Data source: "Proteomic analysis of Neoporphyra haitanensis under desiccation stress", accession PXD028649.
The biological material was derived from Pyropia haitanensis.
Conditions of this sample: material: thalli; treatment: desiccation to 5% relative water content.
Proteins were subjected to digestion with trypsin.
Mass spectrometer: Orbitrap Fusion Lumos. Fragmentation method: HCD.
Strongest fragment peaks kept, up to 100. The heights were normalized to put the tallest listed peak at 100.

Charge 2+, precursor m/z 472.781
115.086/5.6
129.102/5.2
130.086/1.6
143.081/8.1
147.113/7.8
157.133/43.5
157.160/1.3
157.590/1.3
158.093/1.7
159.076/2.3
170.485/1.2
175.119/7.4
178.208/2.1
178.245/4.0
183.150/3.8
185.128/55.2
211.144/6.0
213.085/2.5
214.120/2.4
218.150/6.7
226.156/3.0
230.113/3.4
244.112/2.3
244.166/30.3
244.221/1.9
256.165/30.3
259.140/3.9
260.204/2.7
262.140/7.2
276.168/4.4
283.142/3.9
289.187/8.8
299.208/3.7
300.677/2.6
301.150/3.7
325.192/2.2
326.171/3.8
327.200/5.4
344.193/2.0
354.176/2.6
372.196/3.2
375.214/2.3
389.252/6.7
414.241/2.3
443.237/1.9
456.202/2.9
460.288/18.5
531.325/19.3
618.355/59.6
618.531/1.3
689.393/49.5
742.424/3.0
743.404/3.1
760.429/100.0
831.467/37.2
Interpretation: LAAASAAITR (99%)
PTMs: none | Bonds covered: 9 of 9 | Observed mass: 943.547 Da | Order taken from the database: none
Fragment ions:
- 760.429: y8
- 618.355: y6
- 185.128: b2
- 689.393: y7
- 157.133: a2
- 831.467: y9
- 256.165: b3
- 531.325: y5
- 460.288: y4
- 143.081: int(AA)
- 175.119: y1
- 389.252: y3
- 115.086: int(AA-CO)
- 327.200: b4
- 276.168: y2
- 259.140: y2-NH3
- 299.208: a4
- 301.150: int(AAAS)
- 230.113: int(AAS)
- 743.404: y8-NH3
- 742.424: y8-H2O
- 300.677: y6-H2O^2+
- 214.120: int(AAA)
- 159.076: int(AS)
- 158.093: y1-NH3